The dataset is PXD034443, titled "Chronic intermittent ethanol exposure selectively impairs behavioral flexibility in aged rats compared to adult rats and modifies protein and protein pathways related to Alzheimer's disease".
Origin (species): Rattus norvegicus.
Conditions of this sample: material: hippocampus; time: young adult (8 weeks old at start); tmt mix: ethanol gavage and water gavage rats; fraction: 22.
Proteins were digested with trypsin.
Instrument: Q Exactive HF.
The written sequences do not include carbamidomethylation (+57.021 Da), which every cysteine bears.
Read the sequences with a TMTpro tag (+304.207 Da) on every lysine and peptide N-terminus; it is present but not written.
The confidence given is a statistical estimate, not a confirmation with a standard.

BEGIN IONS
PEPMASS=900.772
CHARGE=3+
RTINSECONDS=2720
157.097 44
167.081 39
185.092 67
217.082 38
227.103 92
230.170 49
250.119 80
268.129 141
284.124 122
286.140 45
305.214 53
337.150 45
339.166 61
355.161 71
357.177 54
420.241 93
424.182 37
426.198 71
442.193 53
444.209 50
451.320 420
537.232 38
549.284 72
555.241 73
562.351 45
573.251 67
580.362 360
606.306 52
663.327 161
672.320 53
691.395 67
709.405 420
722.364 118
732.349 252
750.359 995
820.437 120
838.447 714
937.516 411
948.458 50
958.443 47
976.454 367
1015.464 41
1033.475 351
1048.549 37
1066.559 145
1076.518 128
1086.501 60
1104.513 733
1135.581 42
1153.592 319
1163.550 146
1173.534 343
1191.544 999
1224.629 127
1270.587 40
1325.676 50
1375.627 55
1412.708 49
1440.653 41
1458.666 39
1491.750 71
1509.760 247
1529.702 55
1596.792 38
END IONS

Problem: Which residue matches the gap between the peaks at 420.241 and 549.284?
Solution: The gap equals 129.043 and corresponds to glutamate (E), which has a residue mass of 129.043.

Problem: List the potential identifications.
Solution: DEGGSPEGASPSTASEVEEEK 0.99

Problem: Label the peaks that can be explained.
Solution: int. SP-28 at 157.097, int. SP-18 at 167.081, int. SP at 185.092, int. SE at 217.082, int. PE at 227.103, int. PST-18 at 268.129, int. PEG at 284.124, int. PST at 286.140, whole tag at 305.214, int. PEGA at 355.161, int. PSTA at 357.177, b1 at 420.241, int. PEGAS at 442.193, int. PSTAS at 444.209, y1 at 451.320, b2 at 549.284, y2-18 at 562.351, int. PSTASE at 573.251, y2 at 580.362, b3 at 606.306, b4 at 663.327, y3-18 at 691.395, y3 at 709.405, a5 at 722.364, b5-18 at 732.349, b5 at 750.359, y4-18 at 820.437, y4 at 838.447, y5 at 937.516, a7 at 948.458, b7-18 at 958.443, b7 at 976.454, b8-18 at 1015.464, b8 at 1033.475, y6-18 at 1048.549, y6 at 1066.559, y19^2+ at 1076.518, b9-18 at 1086.501, b9 at 1104.513, y7-18 at 1135.581, y7 at 1153.592, a10 at 1163.550, b10-18 at 1173.534, b10 at 1191.544, y8 at 1224.629, b11-18 at 1270.587, y9 at 1325.676, b12 at 1375.627, y10 at 1412.708, b13-18 at 1458.666, y11-18 at 1491.750, y11 at 1509.760, b14-18 at 1529.702, y12 at 1596.792